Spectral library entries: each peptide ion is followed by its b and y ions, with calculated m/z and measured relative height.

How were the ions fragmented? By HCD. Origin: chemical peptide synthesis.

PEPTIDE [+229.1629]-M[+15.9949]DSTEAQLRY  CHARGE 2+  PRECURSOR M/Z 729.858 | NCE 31
182.081 <9> y1,
338.182 <8> y2,
377.206 <10> b1,
451.266 <7> y3,
492.233 <22> b2,
639.321 <19> b9 2+,
650.362 <71> y5,
680.312 <7> b4,
779.405 <28> y6,
809.355 <29> b5,
967.484 <100> y8,
1008.451 <21> b7,
1082.511 <44> y9,
1121.535 <7> b8

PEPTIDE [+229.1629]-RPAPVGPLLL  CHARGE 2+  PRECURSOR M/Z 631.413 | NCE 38
132.102 <2> y1,
245.186 <13> y2,
375.745 <5> b5 2+,
386.271 <10> b1,
404.256 <23> b6 2+,
452.782 <72> b7 2+,
455.323 <3> y4,
509.324 <100> b8 2+,
512.344 <1> y5,
554.361 <4> b3,
565.866 <33> b9 2+,
708.465 <2> y7,
750.482 <6> b5,
779.503 <3> y8,
807.504 <20> b6,
876.555 <1> y9,
1017.641 <16> b8,
1130.725 <1> b9

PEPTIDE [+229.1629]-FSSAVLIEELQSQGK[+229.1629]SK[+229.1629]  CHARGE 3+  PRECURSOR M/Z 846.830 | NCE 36
376.276 <88> y1,
377.239 <29> b1,
410.786 <6> y3 2+,
439.297 <11> y4 2+,
463.308 <27> y2,
464.271 <14> b2,
503.326 <11> y5 2+,
546.843 <37> y6 2+,
551.303 <15> b3,
610.872 <20> y7 2+,
622.340 <37> b4,
667.414 <31> y8 2+,
721.408 <86> b5,
731.935 <23> y9 2+,
796.456 <28> y10 2+,
820.566 <7> y3,
834.492 <100> b6,
852.998 <19> y11 2+,
877.587 <35> y4,
909.540 <26> y12 2+,
947.576 <41> b7,
959.075 <16> y13 2+,
994.593 <10> y14 2+,
1005.646 <16> y5,
1038.109 <9> y15 2+,
1038.591 <22> b15 2+,
1076.619 <32> b8,
1081.625 <26> y16 2+,
1092.678 <53> y6,
1205.661 <35> b9,
1220.736 <29> y7,
1318.746 <13> b10,
1333.820 <14> y8,
1446.804 <11> b11,
1462.863 <17> y9,
1533.836 <11> b12,
1591.906 <11> y10,
1704.990 <5> y11

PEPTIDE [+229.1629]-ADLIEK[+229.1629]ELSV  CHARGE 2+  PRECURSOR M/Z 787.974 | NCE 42
118.086 <1> y1,
205.118 <3> y2,
301.207 <20> b1,
416.234 <100> b2,
529.318 <49> b3,
564.855 <13> b6 2+,
629.376 <35> b7 2+,
642.402 <33> b4,
685.918 <11> b8 2+,
729.434 <13> b9 2+,
771.445 <33> b5,
804.503 <13> y5,
933.545 <12> y6,
1046.630 <6> y7,
1159.714 <4> y8,
1274.740 <3> y9

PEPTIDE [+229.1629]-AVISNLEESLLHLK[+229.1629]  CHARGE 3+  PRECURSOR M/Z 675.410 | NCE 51
301.207 <59> b1,
313.713 <10> y3 2+,
376.276 <67> y1,
400.276 <100> b2,
489.360 <64> y2,
513.360 <62> b3,
600.392 <44> b4,
626.419 <18> y3,
714.435 <89> b5,
739.503 <4> y4,
827.519 <16> b6,
956.561 <11> b7,
1085.604 <4> b8,
1172.636 <2> b9

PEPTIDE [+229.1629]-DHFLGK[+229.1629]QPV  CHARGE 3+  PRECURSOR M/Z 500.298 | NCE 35
118.086 <4> y1,
215.139 <50> y2,
241.632 <15> b2 2+,
315.166 <30> b3 2+,
345.197 <18> b1,
371.708 <7> b4 2+,
400.219 <6> b5 2+,
482.256 <100> b2,
578.848 <43> b6 2+,
629.324 <17> b3,
642.877 <43> b7 2+,
700.456 <3> y4,
742.409 <4> b4,
757.477 <21> y5,
799.430 <2> b5,
870.561 <6> y6

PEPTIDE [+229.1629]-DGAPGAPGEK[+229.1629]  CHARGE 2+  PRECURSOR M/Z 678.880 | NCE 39
345.197 <84> b1,
376.276 <35> y1,
402.219 <30> b2,
442.756 <4> y7 2+,
473.256 <72> b3,
505.318 <3> y2,
562.340 <5> y3,
570.308 <4> b4,
627.330 <16> b5,
659.393 <100> y4,
698.367 <36> b6,
730.430 <9> y5,
787.451 <7> y6,
795.420 <1> b7,
852.441 <1> b8,
884.504 <49> y7,
955.541 <3> y8,
981.484 <4> b9,
1012.562 <20> y9

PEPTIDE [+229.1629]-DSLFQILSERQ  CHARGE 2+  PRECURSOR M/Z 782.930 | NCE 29
345.197 <50> b1,
709.896 <100> b10 2+,
933.524 <50> b6,
1220.663 <50> y10

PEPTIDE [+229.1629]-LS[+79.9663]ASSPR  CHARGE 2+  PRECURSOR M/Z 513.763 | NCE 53
175.119 <100> y1,
272.172 <71> y2,
343.254 <55> b1,
359.204 <18> y3,
446.236 <13> y4,
517.273 <14> y5